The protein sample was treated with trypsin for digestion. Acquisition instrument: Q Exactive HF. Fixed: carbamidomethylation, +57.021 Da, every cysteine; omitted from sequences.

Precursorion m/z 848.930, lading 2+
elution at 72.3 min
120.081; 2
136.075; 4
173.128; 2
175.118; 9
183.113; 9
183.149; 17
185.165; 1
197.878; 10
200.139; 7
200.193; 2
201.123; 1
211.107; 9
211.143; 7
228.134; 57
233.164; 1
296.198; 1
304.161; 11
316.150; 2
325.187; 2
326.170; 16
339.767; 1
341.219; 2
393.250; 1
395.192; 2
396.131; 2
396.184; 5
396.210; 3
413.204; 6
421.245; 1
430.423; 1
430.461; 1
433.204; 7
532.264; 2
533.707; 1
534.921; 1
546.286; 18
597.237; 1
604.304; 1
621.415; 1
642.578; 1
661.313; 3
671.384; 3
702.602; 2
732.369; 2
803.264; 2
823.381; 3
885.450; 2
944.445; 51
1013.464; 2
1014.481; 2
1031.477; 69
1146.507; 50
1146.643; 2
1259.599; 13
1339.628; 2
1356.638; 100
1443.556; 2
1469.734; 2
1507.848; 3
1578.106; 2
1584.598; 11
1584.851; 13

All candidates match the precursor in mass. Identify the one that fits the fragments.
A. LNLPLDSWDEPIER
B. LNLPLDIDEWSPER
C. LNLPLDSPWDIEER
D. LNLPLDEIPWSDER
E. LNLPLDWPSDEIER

C fits best. Ion types: b and y; matched: 10 for A, 9 for B, 13 for C, 9 for D and 11 for E.

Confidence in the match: confident, 99%
Peak identities: y11 (1356.638); y8 (1031.477); b2 (228.134); y7 (944.445); y9 (1146.507); y4 (546.286); internal LP-CO (183.149); internal PLD (326.170); y10 (1259.599); y2 (304.161); y1 (175.118); b2-NH3 (211.107); y3 (433.204); internal LP (211.143); a2 (200.139); internal PLDS (413.204); y5 (661.313); y12 (1469.734); y8-H2O (1013.464); b3 (341.219); internal LDS (316.150); internal NLP (325.187); b4-NH3 (421.245)